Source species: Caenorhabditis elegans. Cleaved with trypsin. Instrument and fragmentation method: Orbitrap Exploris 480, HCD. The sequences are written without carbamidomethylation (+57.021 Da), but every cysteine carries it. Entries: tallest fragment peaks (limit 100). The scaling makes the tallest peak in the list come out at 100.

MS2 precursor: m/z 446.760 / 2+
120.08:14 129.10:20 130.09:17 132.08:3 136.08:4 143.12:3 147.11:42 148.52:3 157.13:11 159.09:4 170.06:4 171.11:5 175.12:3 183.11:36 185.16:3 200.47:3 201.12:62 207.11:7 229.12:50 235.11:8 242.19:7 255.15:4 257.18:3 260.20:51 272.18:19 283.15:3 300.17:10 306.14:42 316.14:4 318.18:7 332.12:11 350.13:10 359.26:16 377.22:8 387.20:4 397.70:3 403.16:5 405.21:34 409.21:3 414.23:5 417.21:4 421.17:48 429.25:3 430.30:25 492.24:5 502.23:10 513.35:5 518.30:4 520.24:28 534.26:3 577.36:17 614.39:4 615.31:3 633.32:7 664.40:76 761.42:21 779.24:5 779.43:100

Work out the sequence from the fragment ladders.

The neutral mass of the precursor (m/z 446.760, 2+) is 891.505 Da.

The y-ion series, read from the C-terminus, with a start of 19.018 (water plus a proton):
y1 147.11: +128.09 = K
y2 260.20: +113.09 = L/I
y3 359.26: +99.06 = V
y4 430.30: +71.04 = A
y5 577.36: +147.06 = F
y6 664.40: +87.04 = S
y7 779.43: +115.03 = D
Step from the last y ion to MH+: 113.08 = L/I

Take a proton (1.007) as the start and read the b series from the N-terminus:
b2 229.12: +228.11 = a gap that fits D + L/I, or E + V, or M + P (order open)
b3 316.14: +87.02 = S
b5 534.26: +218.12 = a gap that fits A + F (order open)
b6 633.32: +99.06 = V
From the final b ion to the whole peptide (MH+ minus water): 241.18 = a gap that fits K + L/I (order open)

The peptide comes out as LDSFAVIK, calculated mass 891.507 Da. The masses do not tell L from I, so that choice is not read from the ladders.

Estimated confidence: confident, 99%
Annotation: y(7) (779.43) | y(6) (664.40) | a(2) (201.12) | y(2) (260.20) | b(2) (229.12) | internal DSFA (421.17) | y(1) (147.11) | internal SFA (306.14) | internal SFAV (405.21) | y(4) (430.30) | y(7)-H2O (761.42) | y(1)-H2O (129.10) | y(5) (577.36) | y(1)-NH3 (130.09) | y(3) (359.26) | F immonium (120.08) | internal DSF-H2O (332.12) | internal DSF (350.13) | internal SF (235.11) | b(6) (633.32) | internal FAV (318.18) | y(2)-H2O (242.19) | internal SF-CO (207.11) | internal AV (171.11) | b(3) (316.14) | b(6)-H2O (615.31) | b(5) (534.26) | internal AV-CO (143.12)